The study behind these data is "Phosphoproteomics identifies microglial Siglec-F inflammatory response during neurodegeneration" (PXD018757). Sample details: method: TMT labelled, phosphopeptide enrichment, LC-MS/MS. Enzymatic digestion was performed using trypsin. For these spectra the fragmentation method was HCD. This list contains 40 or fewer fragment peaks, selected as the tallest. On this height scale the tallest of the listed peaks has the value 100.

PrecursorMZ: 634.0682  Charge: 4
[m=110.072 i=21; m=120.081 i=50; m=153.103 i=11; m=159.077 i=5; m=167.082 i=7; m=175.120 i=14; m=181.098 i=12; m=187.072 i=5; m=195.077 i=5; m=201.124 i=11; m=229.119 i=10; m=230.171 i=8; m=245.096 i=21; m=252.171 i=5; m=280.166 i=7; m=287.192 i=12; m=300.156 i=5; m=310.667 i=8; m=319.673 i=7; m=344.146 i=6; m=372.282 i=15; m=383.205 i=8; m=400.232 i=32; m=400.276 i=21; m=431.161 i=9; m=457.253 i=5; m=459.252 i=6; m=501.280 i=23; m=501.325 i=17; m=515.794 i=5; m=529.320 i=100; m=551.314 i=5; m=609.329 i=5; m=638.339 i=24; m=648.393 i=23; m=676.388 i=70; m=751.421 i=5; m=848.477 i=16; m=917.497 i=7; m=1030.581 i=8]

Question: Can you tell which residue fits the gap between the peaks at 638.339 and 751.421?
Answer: The gap comes to 113.082. The residue that fits is leucine or isoleucine (L/I), residue mass 113.084.

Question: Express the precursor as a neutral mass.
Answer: From (m/z − 1.00728) × 4 we get 2532.244 Da.

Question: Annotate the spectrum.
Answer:
y1	175.120
y3	400.232
y4	501.280
y5	638.339
y5++	319.673
y6	751.421
y7	848.477
b1	287.192
b2	400.276
b3	529.320
b4	676.388
y3-NH3	383.205
y5-H2O++	310.667
y8-H3PO4	917.497
y8-H3PO4++	459.252
y9-H3PO4	1030.581
y9-H3PO4++	515.794
y10-H3PO4++	551.314
a2	372.282
a3	501.325
a4	648.393
int. AD-CO	159.077
int. AD	187.072
int. DL-CO	201.124
int. DL	229.119
int. PM[Oxidation]	245.096
int. ADL	300.156
int. DLD	344.146
int. PM[Oxidation]AD	431.161
immonium H	110.072
immonium F	120.081
whole tag	230.171

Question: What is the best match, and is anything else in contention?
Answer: [TMT6plex]-GIEFPM[Oxidation]ADLDALS[Phospho]PIHTPQR (99%)

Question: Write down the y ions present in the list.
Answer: y1, y3, y4, y5, y6 and y7.

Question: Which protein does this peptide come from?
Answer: TOM1-like protein 2 (Tom1l2, Q5SRX1), residues 148 to 167.